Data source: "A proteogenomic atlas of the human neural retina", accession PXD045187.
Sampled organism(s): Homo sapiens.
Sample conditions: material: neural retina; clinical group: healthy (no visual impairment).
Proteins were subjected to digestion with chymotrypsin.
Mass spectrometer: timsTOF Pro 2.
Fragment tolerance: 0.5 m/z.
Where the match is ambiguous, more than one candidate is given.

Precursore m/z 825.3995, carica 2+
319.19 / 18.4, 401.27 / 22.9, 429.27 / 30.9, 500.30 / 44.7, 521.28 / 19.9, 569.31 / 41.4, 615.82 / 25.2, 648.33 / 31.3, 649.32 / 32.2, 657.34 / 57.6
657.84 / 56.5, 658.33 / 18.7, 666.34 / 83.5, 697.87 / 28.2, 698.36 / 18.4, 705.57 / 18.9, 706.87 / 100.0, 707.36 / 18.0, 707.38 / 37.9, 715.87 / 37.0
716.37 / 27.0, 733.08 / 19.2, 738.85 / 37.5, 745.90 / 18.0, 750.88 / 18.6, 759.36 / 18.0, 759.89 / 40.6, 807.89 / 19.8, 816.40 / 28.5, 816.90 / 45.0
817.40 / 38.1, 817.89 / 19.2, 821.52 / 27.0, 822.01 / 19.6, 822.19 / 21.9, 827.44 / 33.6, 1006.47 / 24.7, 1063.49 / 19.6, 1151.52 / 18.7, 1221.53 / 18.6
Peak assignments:
y3	319.19
a4	401.27
b4	429.27
b5	500.30
y5	521.28
b6-H2O	569.31
b12 2+	615.82
y6	649.32
b13 2+	666.34
b14 2+	715.87
b8	759.36
prec-H2O 2+	816.40
y9	1006.47
y10	1063.49
y12	1221.53
Suggested sequence: LSEVASGDNKQTTVSN - 0.99
Theoretical neutral mass: 1648.7904 Da
Explained intensity: 37%
Bond coverage: 10 of 15
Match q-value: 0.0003
Source protein: 14-3-3 protein beta/alpha (YWHAB, P31946)
Location: 131-146
Organism: Homo sapiens
Termini: one end was not made by the enzyme
Residues whose order the peaks leave open: L1-V4, N9-K10, S15-N16